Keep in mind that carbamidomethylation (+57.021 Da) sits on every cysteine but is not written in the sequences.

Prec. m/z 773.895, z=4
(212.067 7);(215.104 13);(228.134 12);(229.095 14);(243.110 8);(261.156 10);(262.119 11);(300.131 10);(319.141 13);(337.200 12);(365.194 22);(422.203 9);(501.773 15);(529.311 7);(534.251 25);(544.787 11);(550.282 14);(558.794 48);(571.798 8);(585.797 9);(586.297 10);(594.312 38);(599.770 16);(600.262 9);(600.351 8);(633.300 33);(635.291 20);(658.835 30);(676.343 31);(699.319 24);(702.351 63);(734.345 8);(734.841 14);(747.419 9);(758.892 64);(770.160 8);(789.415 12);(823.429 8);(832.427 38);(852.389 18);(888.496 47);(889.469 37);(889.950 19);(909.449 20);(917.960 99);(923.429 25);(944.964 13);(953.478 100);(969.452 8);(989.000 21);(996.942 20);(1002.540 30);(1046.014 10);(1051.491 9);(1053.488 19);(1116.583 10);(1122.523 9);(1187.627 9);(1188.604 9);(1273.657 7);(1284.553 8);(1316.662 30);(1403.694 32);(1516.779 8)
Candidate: VAGHPDVVINNAAGNFISPSERLTPNGW(diox)K (prob. 0.85)
Elemental formula: C136H210N40O43 | Explained intensity: 72% | Bond coverage: 15 of 28 | Source protein: 2,4-dienoyl-CoA reductase [(3E)-enoyl-CoA-producing], mitochondrial (Decr1, Q9CQ62) | Protein's organism: Mus musculus | Order not shown by the fragments: V1-G3, P5-V7, V8-I9, G14-N15, P19-L23, P25-N26, G27-K29
Identified fragments:
(212.067 7) <unassigned>;(215.104 13) <DV internal>;(228.134 12) <b3>;(229.095 14) <NN internal>;(243.110 8) <AGN internal>;(261.156 10) <unassigned>;(262.119 11) <NF internal>;(300.131 10) <NNA internal>;(319.141 13) <GNF internal>;(337.200 12) <a4>;(365.194 22) <b4>;(422.203 9) <y3>;(501.773 15) <b10^2+>;(529.311 7) <unassigned>;(534.251 25) <unassigned>;(544.787 11) <unassigned>;(550.282 14) <b11-NH3^2+>;(558.794 48) <b11^2+>;(571.798 8) <unassigned>;(585.797 9) <b12-NH3^2+>;(586.297 10) <b12-NH3^2+ M+1>;(594.312 38) <b12^2+>;(599.770 16) <unassigned>;(600.262 9) <unassigned>;(600.351 8) <unassigned>;(633.300 33) <y5>;(635.291 20) <unassigned>;(658.835 30) <y11^2+>;(676.343 31) <b7>;(699.319 24) <unassigned>;(702.351 63) <y12^2+>;(734.345 8) <y6>;(734.841 14) <unassigned>;(747.419 9) <unassigned>;(758.892 64) <y13^2+>;(770.160 8) <unassigned>;(789.415 12) <unassigned>;(823.429 8) <y14-H2O^2+>;(832.427 38) <y14^2+>;(852.389 18) <unassigned>;(888.496 47) <b9>;(889.469 37) <unassigned>;(889.950 19) <unassigned>;(909.449 20) <y16-NH3^2+>;(917.960 99) <y16^2+>;(923.429 25) <unassigned>;(944.964 13) <y17-NH3^2+>;(953.478 100) <y17^2+>;(969.452 8) <unassigned>;(989.000 21) <y18^2+>;(996.942 20) <unassigned>;(1002.540 30) <b10>;(1046.014 10) <y19^2+>;(1051.491 9) <unassigned>;(1053.488 19) <unassigned>;(1116.583 10) <b11>;(1122.523 9) <unassigned>;(1187.627 9) <b12>;(1188.604 9) <unassigned>;(1273.657 7) <unassigned>;(1284.553 8) <unassigned>;(1316.662 30) <y11>;(1403.694 32) <y12>;(1516.779 8) <y13>

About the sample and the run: Species: Mus musculus. The sample: material: primary hepatocytes; genotype: liver-specific Cluh knockout. The protease here was trypsin. Spectra were recorded on Q Exactive using HCD fragmentation.